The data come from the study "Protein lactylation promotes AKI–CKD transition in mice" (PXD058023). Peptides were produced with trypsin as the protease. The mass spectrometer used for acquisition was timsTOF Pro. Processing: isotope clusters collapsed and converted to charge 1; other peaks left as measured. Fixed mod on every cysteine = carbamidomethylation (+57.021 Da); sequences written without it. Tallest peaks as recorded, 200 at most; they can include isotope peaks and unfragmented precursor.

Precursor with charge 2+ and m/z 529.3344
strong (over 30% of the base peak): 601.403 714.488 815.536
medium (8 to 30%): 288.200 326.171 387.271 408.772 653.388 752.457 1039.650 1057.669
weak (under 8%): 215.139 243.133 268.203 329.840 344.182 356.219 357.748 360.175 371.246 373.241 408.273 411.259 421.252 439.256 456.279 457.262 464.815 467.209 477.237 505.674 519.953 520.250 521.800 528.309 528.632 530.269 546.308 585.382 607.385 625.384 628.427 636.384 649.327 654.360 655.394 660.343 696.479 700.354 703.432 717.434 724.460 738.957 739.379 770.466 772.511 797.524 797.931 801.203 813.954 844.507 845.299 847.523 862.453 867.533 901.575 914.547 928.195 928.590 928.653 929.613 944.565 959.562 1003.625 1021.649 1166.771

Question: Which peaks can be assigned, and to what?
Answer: 288.200 y(2) +LR | 387.271 y(3) +V | 601.403 y(4) +K(+86.04) | 714.488 y(5) +L | 357.748 y(5)(2+) | 815.536 y(6) +T | 408.273 y(6)(2+) | 464.815 y(7)(2+) +L | 243.133 b(2) +EL | 344.182 b(3) +T | 457.262 b(4) +L | 770.466 b(6) +K(+86.04)V | 797.524 y(6)-H2O | 326.171 b(3)-H2O | 439.256 b(4)-H2O | 653.388 b(5)-H2O | 752.457 b(6)-H2O | 215.139 a(2) | 1057.669 prec | 408.772 y(6)(2+)+i

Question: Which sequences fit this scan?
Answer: ELTLK(+86.04)VLR (0.90)

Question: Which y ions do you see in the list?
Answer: y2, y3, y4, y5, y6 and y7.